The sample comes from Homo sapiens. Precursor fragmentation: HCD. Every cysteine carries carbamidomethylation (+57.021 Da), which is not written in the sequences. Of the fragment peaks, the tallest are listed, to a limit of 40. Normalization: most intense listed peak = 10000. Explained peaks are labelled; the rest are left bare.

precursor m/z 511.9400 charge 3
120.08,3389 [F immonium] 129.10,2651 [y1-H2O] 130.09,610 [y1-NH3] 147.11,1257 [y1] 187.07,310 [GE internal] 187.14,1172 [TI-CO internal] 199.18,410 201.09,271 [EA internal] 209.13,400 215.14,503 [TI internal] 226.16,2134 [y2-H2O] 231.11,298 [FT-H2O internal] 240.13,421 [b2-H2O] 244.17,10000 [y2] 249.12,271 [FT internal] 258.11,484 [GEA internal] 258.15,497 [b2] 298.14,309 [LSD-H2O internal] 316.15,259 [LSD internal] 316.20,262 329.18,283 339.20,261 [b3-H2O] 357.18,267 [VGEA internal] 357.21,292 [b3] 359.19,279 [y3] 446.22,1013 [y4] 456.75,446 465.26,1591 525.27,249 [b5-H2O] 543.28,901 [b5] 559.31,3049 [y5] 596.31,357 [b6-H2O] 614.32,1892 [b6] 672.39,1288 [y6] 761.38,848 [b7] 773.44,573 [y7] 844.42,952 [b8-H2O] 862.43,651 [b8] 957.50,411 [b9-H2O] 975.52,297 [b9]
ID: KEVGEAFTILSDPK (prob. 90%)
PTMs: none
Theoretical neutral mass: 1532.8086 Da
Precursor mass error: -6.8 ppm
Share of listed intensity explained: 92%
Protein match: DnaJ homolog subfamily C member 7 (DNAJC7, Q99615)
Protein positions: 429-442
Species: Homo sapiens
Measured neutral mass: 1532.798 Da
Residues the ladder does not order: K1-E2, G4-E5